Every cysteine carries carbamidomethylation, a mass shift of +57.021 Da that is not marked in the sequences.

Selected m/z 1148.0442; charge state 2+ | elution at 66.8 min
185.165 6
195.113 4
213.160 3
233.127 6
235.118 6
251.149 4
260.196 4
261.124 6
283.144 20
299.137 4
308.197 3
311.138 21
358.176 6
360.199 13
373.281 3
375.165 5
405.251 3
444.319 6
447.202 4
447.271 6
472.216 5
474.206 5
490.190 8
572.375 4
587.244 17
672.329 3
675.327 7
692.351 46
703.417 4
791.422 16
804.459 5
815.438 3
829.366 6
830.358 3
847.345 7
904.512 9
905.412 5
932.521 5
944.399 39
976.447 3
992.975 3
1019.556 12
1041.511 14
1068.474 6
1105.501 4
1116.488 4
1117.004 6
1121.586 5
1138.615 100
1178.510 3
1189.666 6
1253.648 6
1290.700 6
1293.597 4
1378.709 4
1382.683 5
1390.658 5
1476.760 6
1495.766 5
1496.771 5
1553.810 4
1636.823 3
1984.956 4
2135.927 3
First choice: YFYANCGETGISGATMQALLK
Est. probability: 99%
Explained intensity: 21% | Bonds covered: 14 of 20 | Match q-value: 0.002 | From protein: Uncharacterized protein (LMXM_32_2060, E9B444) | Location: 23-43 | Observed mass: 2294.074 Da | Termini: one end was not made by the enzyme
Explained peaks: 260.20 -> y2, 373.28 -> y3, 444.32 -> y4, 572.38 -> y5, 703.42 -> y6, 804.46 -> y7, 932.52 -> y9, 1019.56 -> y10, 1189.67 -> y12, 1290.70 -> y13, 1476.76 -> y15, 1636.82 -> y16, 1984.96 -> y19, 992.98 -> y19^2, 311.14 -> b2, 474.21 -> b3, 283.14 -> a2

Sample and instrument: Sample species: Leishmania mexicana MHOM/GT/2001/U1103. Conditions of this sample: strain: MHOM/GT/2001/U1103 Cas9 T7; material: flagellar skeletons (axonemes) of promastigotes; genotype: parental (Cas9 T7); extract: detergent- and salt-insoluble flagellar skeleton fraction. The sample was digested using trypsin. For these measurements the instrument was Q Exactive and fragmentation was done by HCD.